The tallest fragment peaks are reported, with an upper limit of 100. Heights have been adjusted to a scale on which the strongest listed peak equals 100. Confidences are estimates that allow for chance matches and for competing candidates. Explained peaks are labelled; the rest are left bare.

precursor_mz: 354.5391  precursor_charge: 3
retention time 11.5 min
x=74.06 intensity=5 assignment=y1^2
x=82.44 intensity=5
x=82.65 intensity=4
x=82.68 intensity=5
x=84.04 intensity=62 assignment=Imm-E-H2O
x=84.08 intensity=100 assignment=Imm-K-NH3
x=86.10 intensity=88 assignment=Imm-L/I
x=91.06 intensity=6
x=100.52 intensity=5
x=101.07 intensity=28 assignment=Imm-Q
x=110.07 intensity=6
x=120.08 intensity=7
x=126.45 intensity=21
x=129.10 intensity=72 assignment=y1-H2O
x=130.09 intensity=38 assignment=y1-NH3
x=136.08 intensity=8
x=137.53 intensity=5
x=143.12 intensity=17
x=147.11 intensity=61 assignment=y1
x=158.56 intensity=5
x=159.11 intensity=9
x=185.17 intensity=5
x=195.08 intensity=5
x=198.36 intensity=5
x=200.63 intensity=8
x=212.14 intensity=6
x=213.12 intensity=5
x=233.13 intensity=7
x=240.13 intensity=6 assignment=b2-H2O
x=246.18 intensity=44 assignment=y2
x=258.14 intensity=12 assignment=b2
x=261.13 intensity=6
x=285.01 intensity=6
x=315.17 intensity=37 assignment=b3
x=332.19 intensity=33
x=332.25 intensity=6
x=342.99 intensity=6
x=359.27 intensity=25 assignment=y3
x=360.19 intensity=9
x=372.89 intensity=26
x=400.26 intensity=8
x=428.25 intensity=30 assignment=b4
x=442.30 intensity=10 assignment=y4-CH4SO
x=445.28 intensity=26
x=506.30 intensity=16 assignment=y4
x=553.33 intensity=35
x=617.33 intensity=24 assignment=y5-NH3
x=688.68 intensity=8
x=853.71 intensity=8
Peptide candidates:
1) KEGIQM(ox)IVK (prob. 99%)
Molecular formula: C46H84N12O14S
Precursor error: +0.4 ppm
Bond coverage: 7 of 8
From protein: Uncharacterized protein (SMACR_05066, A0A8S8ZZA4)
Location: 80-88
Order not fixed by the main ion series: K1-E2

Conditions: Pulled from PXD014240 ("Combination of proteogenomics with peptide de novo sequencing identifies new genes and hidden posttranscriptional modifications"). The sample is from Sordaria macrospora. Protease: trypsin.